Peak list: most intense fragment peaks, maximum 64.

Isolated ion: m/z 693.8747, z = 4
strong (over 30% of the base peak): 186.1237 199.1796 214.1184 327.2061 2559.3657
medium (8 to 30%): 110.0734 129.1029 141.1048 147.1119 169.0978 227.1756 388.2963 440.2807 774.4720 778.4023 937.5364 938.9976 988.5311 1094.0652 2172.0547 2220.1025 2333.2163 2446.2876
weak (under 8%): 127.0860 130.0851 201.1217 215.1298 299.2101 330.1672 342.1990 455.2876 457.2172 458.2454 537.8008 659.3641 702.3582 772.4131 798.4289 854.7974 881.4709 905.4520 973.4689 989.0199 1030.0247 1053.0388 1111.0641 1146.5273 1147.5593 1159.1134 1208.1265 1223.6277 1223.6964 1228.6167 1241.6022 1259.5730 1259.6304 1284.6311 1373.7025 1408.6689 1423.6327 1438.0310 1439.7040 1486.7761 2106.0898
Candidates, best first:
  NVLIIDEVDDTRTTLHYAVSELKK [0.99]
Mods: none
Calculated monoisotopic mass: 2771.4705 Da
Precursor error: -0.3 ppm
Matched intensity: 78%
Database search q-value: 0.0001
Precursor neutral mass: 2771.470 Da
Residues whose order the peaks leave open: N1-V2, D10-L15, A18-E21, L22-K23
Peak labels:
110.0734 → imm H
129.1029 → y1-H2O
130.0851 → y1-NH3
147.1119 → y1
186.1237 → a2
199.1796 → internal LI-CO
214.1184 → b2
227.1756 → internal LI
299.2101 → a3
327.2061 → b3
330.1672 → internal SEL
388.2963 → y3
440.2807 → b4
455.2876 → internal LIID
537.8008 → y9++
659.3641 → y17+++
702.3582 → y18+++
774.4720 → y7
778.4023 → y20+++
881.4709 → y15++
937.5364 → y8
938.9976 → y16++
988.5311 → y17++
1053.0388 → y18++
1223.6277 → y21++
2220.1025 → y19
2333.2163 → y20
2446.2876 → y21
2559.3657 → y22

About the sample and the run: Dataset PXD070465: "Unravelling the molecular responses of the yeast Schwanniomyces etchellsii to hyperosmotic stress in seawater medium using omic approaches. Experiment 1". Sample details: organism: Schwanniomyces etchellsii; strain: CECT 11406; material: yeast cells. Digestion of the proteins employed trypsin. Note that the instrument was TripleTOF 6600+.